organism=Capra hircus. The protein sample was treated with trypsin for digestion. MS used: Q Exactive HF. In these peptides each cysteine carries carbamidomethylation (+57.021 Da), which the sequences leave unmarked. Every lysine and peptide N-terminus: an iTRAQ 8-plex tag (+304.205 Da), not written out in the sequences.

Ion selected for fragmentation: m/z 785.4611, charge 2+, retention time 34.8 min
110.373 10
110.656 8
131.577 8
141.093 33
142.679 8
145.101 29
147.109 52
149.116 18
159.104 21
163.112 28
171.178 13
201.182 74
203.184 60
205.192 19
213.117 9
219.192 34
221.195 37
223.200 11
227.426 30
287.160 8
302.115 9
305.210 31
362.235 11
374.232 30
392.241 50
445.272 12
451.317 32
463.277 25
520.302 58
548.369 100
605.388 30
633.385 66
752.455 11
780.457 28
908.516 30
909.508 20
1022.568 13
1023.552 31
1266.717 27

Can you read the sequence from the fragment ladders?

The uncharged mass of the precursor at m/z 785.4611 (2+) is 1568.908 Da.

Beginning at a proton (1.007), read the b ions from the N-terminus:
b1 392.241: +391.234 = S with the terminal +304.21
b2 463.277: +71.036 = A
b3 520.302: +57.025 = G
b4 633.385: +113.083 = L/I
b5 780.457: +147.072 = F
b6 908.516: +128.059 = Q
b7 1022.568: +114.052 = N
From the last b ion to the whole peptide (MH+, less water): 529.34 = perhaps K(+304.21) + P (order unknown)

Putting the steps together: SAGLFQN[gap 529.34]. This is not a full sequence. L stands for leucine or isoleucine, which have the same mass.

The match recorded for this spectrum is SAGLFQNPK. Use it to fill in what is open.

PK[iTRAQ8plex] weighs 529.353, for the gap of 529.34.
The whole peptide comes to 1568.914 Da, against 1568.908 measured.

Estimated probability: 99%
What each peak is: y(1) +K 451.317, y(2) +P 548.369, b(1) +S 392.241, b(2) +A 463.277, b(3) +G 520.302, b(4) +L 633.385, b(5) +F 780.457, b(6) +Q 908.516, b(7) +N 1022.568, b(2)-H2O 445.272, a(4) 605.388, a(5) 752.455, intact tag 305.210